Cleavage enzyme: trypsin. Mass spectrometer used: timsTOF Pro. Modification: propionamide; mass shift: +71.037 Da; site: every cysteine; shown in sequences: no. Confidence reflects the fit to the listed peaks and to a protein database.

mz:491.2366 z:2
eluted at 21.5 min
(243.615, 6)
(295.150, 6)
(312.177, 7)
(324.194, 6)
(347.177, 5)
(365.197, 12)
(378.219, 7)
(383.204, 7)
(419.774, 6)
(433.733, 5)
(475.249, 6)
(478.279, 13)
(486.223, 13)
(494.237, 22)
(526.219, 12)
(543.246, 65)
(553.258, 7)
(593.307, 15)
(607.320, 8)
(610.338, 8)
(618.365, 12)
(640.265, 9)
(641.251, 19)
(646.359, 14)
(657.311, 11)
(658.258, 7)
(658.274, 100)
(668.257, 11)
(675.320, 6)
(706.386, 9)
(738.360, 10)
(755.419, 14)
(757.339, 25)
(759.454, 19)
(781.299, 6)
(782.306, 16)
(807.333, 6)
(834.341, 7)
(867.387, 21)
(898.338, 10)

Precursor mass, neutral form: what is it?
The neutral mass is 980.459 Da, from (m/z − 1.00728) × 2.

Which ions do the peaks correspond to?
* 312.177 = y(2)+
* 486.223 = y(3)+
* 543.246 = y(4)+
* 658.274 = y(5)+
* 757.339 = y(6)+
* 324.194 = b(3)+
* 807.333 = b(7)+
* 295.150 = y(2)-NH3+
* 526.219 = y(4)-NH3+
* 640.265 = y(5)-H2O+
* 641.251 = y(5)-NH3+

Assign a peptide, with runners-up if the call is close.
[-17.0265]-QLVDGCHR (prob. 99%)

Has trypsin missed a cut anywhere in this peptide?
None.

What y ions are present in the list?
y2, y3, y4, y5 and y6.